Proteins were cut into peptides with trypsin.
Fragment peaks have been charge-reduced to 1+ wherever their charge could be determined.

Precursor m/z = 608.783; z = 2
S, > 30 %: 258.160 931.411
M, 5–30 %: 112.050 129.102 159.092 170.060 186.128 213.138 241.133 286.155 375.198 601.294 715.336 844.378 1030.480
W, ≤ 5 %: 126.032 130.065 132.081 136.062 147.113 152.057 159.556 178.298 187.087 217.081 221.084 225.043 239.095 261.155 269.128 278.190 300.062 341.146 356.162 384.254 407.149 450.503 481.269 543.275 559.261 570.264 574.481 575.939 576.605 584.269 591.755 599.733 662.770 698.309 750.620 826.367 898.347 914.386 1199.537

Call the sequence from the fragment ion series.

Precursor neutral mass is 1215.551 Da (m/z 608.783, charge state 2+).

Start at 19.018 (water plus a proton) and follow the y series from the C-terminus:
y1 147.113: +128.095 = K
y2 261.155: +114.042 = N
y3 375.198: +114.043 = N
y5 601.294: +226.096 = a gap (could be E + P, in either order)
y6 715.336: +114.042 = N
y7 844.378: +129.042 = E
y8 931.411: +87.033 = S
y9 1030.480: +99.069 = V
Step from the last y ion to MH+: 186.08 = W

Together the steps give WVSEN<226.096>NNK, with each open stretch written as its mass.

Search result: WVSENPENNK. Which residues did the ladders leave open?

The gap of 226.096 is PE, calculated 226.095.
Total: 1215.552 Da calculated, 1215.551 Da from the precursor.

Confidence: 99%
Labelled peaks:
931.411  y8
258.160  a2
601.294  y5
1030.480  y9
159.092  W immonium
286.155  b2
715.336  y6
375.198  y3
844.378  y7
129.102  y1-H2O
914.386  y8-NH3
261.155  y2
584.269  y5-NH3
341.146  internal ENP
147.113  y1
698.309  y6-NH3
217.081  internal SE
826.367  y7-H2O